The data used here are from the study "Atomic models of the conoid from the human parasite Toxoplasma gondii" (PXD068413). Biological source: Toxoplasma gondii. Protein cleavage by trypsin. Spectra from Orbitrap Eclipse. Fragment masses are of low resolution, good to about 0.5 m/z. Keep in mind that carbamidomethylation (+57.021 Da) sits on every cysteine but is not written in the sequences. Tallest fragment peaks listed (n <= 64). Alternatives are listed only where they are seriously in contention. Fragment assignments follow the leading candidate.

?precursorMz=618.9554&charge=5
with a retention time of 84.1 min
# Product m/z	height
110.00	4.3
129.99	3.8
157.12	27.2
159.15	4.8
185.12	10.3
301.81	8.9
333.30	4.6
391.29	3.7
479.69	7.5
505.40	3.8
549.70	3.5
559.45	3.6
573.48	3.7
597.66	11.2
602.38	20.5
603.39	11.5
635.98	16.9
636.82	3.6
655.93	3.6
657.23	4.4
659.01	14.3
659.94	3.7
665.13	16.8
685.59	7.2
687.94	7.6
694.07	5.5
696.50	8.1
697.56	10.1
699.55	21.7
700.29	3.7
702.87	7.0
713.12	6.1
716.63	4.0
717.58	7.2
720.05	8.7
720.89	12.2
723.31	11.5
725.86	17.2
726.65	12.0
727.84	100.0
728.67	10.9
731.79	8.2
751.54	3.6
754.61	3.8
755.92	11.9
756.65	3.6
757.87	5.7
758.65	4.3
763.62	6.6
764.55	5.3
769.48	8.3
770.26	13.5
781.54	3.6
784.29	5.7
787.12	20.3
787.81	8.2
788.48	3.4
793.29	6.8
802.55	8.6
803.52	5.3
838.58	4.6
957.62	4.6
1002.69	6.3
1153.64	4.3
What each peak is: [(333.30, "y2 +WK"), (505.40, "y4 +AT"), (602.38, "y5 +P"), (301.81, "y5²⁺"), (802.55, "y7 +SL"), (1002.69, "y9 +SL"), (685.59, "y12²⁺ +HDD"), (185.12, "b2 +AI"), (723.31, "b7"), (756.65, "b14²⁺"), (659.01, "b18³⁺"), (157.12, "a2"), (697.56, "y6-H2O or b19³⁺"), (110.00, "Imm-H"), (159.15, "Imm-W")]
Possible sequences: {"AILGLVRPVPIREPPLHDDSLSLPATWK": "highly likely"}
Mods: none | Chemical formula: C143H232N38O38 | Monoisotopic mass: 3089.7390 Da | Explained intensity: 24% | Bonds covered: 10 of 27 | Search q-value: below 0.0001 | Protein match: Uncharacterized protein (TGME49_206710, S8F8M9) | Organism: Toxoplasma gondii | Observed mass: 3089.741 Da